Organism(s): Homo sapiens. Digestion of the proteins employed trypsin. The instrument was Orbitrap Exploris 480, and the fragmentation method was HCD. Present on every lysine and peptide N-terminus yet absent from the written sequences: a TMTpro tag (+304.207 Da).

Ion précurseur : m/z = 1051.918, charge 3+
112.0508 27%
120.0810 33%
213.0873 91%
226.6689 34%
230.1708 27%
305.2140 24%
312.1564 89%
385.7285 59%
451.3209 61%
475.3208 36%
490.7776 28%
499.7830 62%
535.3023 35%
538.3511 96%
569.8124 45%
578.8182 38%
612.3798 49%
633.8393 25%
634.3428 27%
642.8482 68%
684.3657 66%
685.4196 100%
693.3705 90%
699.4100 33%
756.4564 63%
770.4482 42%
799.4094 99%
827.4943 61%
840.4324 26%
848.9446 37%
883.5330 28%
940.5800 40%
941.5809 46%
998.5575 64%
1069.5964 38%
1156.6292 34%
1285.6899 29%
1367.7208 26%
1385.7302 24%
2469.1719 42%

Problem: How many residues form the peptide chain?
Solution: Residue count: 25.

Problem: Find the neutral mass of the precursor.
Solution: The calculation (m/z − 1.00728) × 3 returns 3152.732 Da.

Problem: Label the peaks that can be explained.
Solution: 451.3209 is y1+ +K, 538.3511 is y2+ +S, 685.4196 is y3+ +F, 756.4564 is y4+ +A, 827.4943 is y5+ +A, 940.5800 is y6+ +L, 475.3208 is b2+ +GI, 612.3798 is b3+ +H, 699.4100 is b4+ +S, 770.4482 is b5+ +A, 385.7285 is b5++, 883.5330 is b6+ +I, 998.5575 is b7+ +D, 499.7830 is b7++, 1069.5964 is b8+ +A, 535.3023 is b8++, 1156.6292 is b9+ +S, 578.8182 is b9++, 642.8482 is b10++ +Q, 1385.7302 is b11+ +T, 693.3705 is b11++, 799.4094 is b13++ +PD, 848.9446 is b14++ +V, 490.7776 is b7-H2O++, 569.8124 is b9-H2O++, 633.8393 is b10-H2O++, 1367.7208 is b11-H2O+, 684.3657 is b11-H2O++, 840.4324 is b14-NH3++, 213.0873 is PD internal, 312.1564 is PDV internal, 120.0810 is imm F, 305.2140 is intact tag, 634.3428 is b10-H2O++ 13C, 941.5809 is y6+ 13C

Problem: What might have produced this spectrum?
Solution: GIHSAIDASQTPDVVFASILAAFSK (almost certain)

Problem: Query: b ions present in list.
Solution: b2, b3, b4, b5, b6, b7, b8, b9, b10, b11, b13 and b14.

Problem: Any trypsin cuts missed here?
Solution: It has none.

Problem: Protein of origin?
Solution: Adenylate kinase 2, mitochondrial (AK2, P54819), residues 205 to 229.